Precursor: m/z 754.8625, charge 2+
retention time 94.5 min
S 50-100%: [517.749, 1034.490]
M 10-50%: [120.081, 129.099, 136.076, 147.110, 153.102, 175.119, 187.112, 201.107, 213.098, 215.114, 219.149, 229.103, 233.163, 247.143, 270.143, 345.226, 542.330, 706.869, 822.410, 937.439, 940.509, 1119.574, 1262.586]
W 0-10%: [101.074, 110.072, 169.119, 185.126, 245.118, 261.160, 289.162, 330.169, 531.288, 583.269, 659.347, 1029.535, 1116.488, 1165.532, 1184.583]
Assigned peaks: 175.119: y1+ +R; 345.226: y3+ +AV; 531.288: y5+ +AD; 659.347: y6+ +Q; 822.410: y7+ +Y; 937.439: y8+ +D; 1034.490: y9+ +P; 517.749: y9++; 1165.532: y10+ +M; 583.269: y10++; 1262.586: y11+ +P; 247.143: b2+ +VF; 219.149: a2+; 201.107: int(PM-CO); 229.103: int(PM); 120.081: immonium F; 136.076: immonium Y
Sequence: VFPMPDYQADAVR (confidence 99%)
Modified residues: none
Molecular formula: C68H101N17O20S
Mass error: -1.7 ppm
Intensity explained: 62%
Cleavages seen: 9 of 12
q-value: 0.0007
Termini: one end was not made by the enzyme

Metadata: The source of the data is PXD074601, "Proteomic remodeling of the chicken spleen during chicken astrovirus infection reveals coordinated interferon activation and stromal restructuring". Sample from Gallus gallus. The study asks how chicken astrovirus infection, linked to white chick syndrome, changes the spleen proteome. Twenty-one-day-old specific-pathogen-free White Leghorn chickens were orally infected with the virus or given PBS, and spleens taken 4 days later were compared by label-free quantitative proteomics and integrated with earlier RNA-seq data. Conditions of this sample: strain: specific-pathogen-free White Leghorn; material: spleen; time: 4 days post-infection. Proteins were subjected to digestion with trypsin. The instrument was Q Exactive.